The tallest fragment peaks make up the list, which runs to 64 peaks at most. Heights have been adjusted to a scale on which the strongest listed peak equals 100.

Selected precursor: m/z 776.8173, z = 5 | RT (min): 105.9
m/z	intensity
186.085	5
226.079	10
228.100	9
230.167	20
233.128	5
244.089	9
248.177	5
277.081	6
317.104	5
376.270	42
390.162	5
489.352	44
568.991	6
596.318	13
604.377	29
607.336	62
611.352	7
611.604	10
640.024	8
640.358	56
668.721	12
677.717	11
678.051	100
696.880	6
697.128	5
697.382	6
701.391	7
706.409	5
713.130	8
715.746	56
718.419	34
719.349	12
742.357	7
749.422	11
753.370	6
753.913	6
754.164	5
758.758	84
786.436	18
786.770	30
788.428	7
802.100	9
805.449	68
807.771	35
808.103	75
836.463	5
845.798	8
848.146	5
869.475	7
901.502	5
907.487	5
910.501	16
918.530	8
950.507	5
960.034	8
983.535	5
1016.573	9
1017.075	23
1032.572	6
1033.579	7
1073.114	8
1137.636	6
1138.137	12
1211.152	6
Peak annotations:
- 186.085: internal AN
- 226.079: internal NE-18
- 230.167: cleaved tag
- 244.089: internal NE
- 277.081: internal EM[Oxidation]
- 317.104: internal SND
- 376.270: y1
- 390.162: internal IEM[Oxidation]
- 489.352: y2
- 568.991: b10^3
- 596.318: b7^2
- 604.377: y3
- 607.336: b11^3
- 640.358: b12^3
- 678.051: b13^3
- 701.391: y4-17
- 715.746: b14^3
- 718.419: y4
- 719.349: b5
- 758.758: b15^3
- 788.428: y5-17
- 805.449: y5
- 807.771: b16^3
- 808.103: b16^3 13C
- 901.502: y6-17
- 910.501: b11^2
- 918.530: y6
- 960.034: b12^2
- 1016.573: b13^2
- 1032.572: y7
- 1033.579: y7 13C
- 1073.114: b14^2
- 1137.636: b15^2
- 1138.137: b15^2 13C
- 1211.152: b16^2
Proposed sequence: [TMT6plex]-MSVGDK[TMT6plex]DK[TMT6plex]GVDVIIEM[Oxidation]LANENLSNDLK[TMT6plex] (confidence 99%)
Formula: C156[13C]16H291N37[15N]4O54S2
Calculated monoisotopic mass: 3879.1145 Da
Mass error: -16.6 ppm
Matched intensity: 78%
Backbone bonds with an ion: 16 of 26
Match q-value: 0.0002
Precursor neutral mass: 3879.050 Da
Residues the ladder does not order: M1-D5, K6-D7, K8-V10, L17-E20

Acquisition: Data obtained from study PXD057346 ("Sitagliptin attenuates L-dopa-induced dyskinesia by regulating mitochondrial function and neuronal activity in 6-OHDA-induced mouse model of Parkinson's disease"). Biological source: Mus musculus. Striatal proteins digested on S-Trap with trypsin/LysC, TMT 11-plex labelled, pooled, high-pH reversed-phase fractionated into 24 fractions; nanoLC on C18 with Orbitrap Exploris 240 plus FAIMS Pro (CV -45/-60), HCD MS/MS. Proteins were digested with trypsin. Precursors were fragmented using HCD; instrument: Orbitrap Exploris 240.